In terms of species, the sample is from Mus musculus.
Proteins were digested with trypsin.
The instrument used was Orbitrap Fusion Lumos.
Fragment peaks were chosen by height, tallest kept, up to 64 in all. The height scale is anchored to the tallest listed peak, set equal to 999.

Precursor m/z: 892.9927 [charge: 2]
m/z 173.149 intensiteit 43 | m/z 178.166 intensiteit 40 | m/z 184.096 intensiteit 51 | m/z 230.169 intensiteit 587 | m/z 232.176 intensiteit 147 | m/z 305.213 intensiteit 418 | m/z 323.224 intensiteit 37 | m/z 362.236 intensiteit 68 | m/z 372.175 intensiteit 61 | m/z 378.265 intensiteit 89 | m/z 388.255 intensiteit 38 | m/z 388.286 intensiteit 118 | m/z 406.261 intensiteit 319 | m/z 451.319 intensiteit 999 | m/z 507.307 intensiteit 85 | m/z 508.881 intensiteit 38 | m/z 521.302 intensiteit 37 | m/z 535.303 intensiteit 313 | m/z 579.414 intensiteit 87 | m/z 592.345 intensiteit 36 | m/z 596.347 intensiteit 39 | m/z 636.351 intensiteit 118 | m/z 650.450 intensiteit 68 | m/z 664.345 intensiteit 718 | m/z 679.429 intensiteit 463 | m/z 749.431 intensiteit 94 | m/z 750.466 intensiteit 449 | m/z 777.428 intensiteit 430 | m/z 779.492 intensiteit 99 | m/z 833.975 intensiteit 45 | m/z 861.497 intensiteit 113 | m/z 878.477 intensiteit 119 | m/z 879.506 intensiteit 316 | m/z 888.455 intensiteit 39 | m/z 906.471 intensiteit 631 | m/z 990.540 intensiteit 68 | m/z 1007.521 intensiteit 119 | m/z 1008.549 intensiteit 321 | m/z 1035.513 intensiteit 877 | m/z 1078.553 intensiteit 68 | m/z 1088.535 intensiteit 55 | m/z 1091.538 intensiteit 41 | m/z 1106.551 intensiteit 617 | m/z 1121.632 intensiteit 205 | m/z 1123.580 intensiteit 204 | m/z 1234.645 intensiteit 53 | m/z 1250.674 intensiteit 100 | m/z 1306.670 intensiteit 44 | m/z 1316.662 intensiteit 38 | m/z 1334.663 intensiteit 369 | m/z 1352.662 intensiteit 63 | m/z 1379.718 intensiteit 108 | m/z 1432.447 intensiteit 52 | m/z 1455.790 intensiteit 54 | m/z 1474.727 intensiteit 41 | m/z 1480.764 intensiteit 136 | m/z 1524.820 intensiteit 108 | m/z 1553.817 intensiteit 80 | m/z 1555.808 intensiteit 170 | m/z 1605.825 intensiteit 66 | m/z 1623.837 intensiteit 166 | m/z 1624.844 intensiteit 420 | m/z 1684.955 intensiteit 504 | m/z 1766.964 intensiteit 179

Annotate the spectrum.
- y1+ +K(tmtpro), 451.319
- y2+ +K(succ), 679.429
- y3+ +A, 750.466
- y4+ +E, 879.506
- y5+ +E, 1008.549
- y6+ +L, 1121.632
- y7+ +E, 1250.674
- y8+ +E, 1379.718
- b1+ +(tmtpro)-T, 406.261
- b2+ +E, 535.303
- b3+ +E, 664.345
- b4+ +L, 777.428
- b5+ +E, 906.471
- b6+ +E, 1035.513
- b7+ +A, 1106.551
- b8+ +K(succ), 1334.663
- y4-H2O+, 861.497
- y5-H2O+, 990.540
- b5-H2O+, 888.455
- b7-H2O+, 1088.535
- a1+, 378.265
- a2+, 507.307
- a3+, 636.351
- a4+, 749.431
- a5+, 878.477
- a6+, 1007.521
- a7+, 1078.553
- a8+, 1306.670
- internal EEL, 372.175
- whole tag, 305.213

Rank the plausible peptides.
(tmtpro)-TEELEEAK(succ)K(tmtpro), probability 0.90

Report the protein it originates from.
Myosin-2 (Myh2, G3UW82), residues 1390 to 1398 (shared; other genes: 8).

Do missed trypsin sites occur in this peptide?
The peptide contains none.

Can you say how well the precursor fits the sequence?
By calculation the m/z is 892.9923, which means an error of +0.4 ppm.

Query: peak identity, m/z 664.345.
m/z 664.345, ion b3+, the first 3 residues (TEE), charge 1+.